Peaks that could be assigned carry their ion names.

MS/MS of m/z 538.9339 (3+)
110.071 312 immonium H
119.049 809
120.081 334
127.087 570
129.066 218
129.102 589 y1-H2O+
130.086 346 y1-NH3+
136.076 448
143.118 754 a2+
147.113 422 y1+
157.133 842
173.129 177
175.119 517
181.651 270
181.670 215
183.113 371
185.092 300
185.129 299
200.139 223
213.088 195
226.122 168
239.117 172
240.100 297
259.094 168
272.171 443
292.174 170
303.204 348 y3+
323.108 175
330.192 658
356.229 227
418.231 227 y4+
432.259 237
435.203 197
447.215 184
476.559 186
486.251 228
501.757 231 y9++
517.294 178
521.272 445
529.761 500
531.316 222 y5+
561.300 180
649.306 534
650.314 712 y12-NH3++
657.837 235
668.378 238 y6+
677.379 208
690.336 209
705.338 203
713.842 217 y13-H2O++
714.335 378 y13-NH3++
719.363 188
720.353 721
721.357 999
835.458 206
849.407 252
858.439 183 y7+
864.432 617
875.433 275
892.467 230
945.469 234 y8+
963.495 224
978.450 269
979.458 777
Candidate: AVQQADGSW(kyn)HIDGVK
Assignment confidence: 90%
Also possible: -
Modifications: oxidation to kynurenine on W9; Formula: C69H107N21O24; Calculated monoisotopic mass: 1613.7798 Da; Error: +0.1 ppm; Cleavages seen: 8 of 14; Protein match: Broad-specificity linear acyl-CoA dehydrogenase FadE5 (fadE5, O53666); Protein's organism: Mycobacterium tuberculosis

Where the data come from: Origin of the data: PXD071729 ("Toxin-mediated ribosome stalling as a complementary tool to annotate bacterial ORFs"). Organism(s): Mycobacterium tuberculosis H37Rv. Enzyme used for proteolysis: trypsin. Instrument: Orbitrap Eclipse.